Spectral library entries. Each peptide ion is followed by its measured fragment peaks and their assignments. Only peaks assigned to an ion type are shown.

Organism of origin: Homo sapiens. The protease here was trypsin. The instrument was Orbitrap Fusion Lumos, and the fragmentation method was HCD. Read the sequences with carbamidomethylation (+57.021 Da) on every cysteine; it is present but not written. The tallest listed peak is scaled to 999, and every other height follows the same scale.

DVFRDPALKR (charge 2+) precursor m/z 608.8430
120.0806	67	imm F
157.1334	30	internal AL-CO
169.0967	24	internal PA
175.1187	288	y_1
185.1279	24	internal AL
187.1076	72	a_2
215.1022	38	b_2
493.2841	31	y_8-NH3++
518.2725	67	b_4
542.8146	41	y_9-NH3++
551.3301	500	y_9++
567.3611	51	y_5-NH3
584.3877	997	y_5
599.8362	113	precursor-H2O++
600.3300	443	precursor-NH3++
633.2991	999	b_5
699.4130	67	y_6
914.4754	111	b_8
985.5558	61	y_8-NH3
1042.5676	471	b_9
Probability correct: 0.99